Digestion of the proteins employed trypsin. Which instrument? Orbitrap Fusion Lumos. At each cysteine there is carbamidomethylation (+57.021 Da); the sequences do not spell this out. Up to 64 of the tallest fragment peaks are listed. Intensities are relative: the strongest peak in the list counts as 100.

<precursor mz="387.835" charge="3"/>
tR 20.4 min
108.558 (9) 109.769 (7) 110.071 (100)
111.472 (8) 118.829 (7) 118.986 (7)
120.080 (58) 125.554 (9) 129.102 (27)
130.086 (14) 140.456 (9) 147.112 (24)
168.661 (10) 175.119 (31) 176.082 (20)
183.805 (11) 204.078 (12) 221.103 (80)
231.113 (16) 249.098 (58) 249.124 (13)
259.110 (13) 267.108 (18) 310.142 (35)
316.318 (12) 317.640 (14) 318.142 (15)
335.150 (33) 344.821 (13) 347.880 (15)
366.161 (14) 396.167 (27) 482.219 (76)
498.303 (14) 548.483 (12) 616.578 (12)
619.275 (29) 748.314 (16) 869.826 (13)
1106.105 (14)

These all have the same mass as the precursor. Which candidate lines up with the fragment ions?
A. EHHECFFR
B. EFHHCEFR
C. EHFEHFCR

Option C, EHFEHFCR. b and y ions that find a matching peak: 2 for A, 2 for B and 7 for C.

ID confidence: 0.99
Assigned peaks:
110.07  Imm-H
482.22  y3
120.08  Imm-F
249.10  b2-18
310.14  y4^2
335.15  y2
175.12  y1
619.28  y4
396.17  b3-18
267.11  b2
748.31  y5
344.82  y7^3